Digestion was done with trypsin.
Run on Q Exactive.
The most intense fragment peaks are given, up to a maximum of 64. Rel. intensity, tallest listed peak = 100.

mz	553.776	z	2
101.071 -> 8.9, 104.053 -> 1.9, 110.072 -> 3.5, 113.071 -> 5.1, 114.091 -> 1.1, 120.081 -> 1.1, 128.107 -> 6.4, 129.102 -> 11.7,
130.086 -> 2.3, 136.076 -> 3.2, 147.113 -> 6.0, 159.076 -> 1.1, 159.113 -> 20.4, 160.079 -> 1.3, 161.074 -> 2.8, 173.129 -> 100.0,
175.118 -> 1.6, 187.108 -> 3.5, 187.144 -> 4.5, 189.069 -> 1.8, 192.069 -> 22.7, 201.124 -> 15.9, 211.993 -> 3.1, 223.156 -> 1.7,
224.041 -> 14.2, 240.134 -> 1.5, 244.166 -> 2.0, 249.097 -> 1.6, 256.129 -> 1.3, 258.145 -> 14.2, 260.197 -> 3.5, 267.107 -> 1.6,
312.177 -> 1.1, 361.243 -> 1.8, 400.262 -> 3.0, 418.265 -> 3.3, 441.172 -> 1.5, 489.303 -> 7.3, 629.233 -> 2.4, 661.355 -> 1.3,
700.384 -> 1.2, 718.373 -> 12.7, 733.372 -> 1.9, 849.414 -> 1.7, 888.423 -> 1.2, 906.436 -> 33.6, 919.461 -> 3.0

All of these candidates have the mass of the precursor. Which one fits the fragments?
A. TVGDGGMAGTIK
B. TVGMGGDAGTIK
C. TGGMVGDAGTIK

B, sequence TVGMGGDAGTIK. The b and y ion matches total 9 for A, 11 for B and 7 for C.

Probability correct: 99%
Ion assignments: y1 (147.113) | y2 (260.197) | y3 (361.243) | y4 (418.265) | y5 (489.303) | y7 (661.355) | y8 (718.373) | y9 (849.414) | y10 (906.436) | b2 (201.124) | b3 (258.145) | y1-H2O (129.102) | y1-NH3 (130.086) | y10-H2O (888.423) | b3-H2O (240.134) | a2 (173.129) | internal GT (159.076) | internal GM-CO (161.074) | internal GM (189.069) | imm(M) (104.053)